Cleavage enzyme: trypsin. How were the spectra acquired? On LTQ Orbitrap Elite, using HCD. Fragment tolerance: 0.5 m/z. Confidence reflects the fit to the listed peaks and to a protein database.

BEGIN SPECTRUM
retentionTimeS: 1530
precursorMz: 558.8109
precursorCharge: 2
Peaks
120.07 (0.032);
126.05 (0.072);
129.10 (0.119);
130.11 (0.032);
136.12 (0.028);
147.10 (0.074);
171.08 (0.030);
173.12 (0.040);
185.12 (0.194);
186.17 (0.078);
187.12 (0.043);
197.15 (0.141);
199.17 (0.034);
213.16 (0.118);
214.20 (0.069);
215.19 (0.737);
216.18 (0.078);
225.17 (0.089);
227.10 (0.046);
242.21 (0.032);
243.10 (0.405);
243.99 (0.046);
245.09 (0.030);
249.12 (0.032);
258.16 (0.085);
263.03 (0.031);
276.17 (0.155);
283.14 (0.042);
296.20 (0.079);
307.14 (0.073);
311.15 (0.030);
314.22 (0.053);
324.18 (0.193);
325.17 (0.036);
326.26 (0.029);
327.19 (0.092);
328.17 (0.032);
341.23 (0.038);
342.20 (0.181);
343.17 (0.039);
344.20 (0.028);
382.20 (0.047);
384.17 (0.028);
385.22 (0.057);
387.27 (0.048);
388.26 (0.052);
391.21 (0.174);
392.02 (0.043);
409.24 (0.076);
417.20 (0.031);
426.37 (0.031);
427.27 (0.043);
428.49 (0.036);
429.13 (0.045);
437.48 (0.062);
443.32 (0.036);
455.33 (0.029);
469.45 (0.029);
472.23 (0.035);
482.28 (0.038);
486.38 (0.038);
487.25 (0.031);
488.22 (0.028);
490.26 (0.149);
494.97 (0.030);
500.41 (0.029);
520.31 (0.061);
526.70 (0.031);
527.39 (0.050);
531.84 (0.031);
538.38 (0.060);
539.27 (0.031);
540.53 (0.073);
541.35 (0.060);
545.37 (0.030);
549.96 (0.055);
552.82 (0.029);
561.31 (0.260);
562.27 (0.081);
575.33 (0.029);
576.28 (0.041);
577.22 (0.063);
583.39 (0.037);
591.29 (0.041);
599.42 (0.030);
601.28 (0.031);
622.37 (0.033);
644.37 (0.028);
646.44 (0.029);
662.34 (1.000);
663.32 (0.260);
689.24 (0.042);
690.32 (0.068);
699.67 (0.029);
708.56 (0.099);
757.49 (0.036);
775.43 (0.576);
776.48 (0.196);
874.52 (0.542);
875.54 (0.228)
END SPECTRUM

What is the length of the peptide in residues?
Residues: 10.

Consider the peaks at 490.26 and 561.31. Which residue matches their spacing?
Peak-to-peak difference 71.05; matches alanine (A), residue mass 71.04.

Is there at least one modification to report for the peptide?
No, none.

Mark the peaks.
147.10 y(1), 276.17 y(2), 391.21 y(3), 490.26 y(4), 561.31 y(5), 662.34 y(6), 775.43 y(7), 874.52 y(8), 243.10 b(2), 342.20 b(3), 455.33 b(4), 129.10 y(1)-H2O, 258.16 y(2)-H2O, 472.23 y(4)-H2O, 644.37 y(6)-H2O, 225.17 b(2)-H2O, 324.18 b(3)-H2O, 538.38 b(5)-H2O, 215.19 a(2), 314.22 a(3), 427.27 a(4), 392.02 y(3) isotope, 562.27 y(5) isotope, 663.32 y(6) isotope, 776.48 y(7) isotope, 875.54 y(8) isotope

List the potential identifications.
EIVITAVDEK
Probability correct: 99%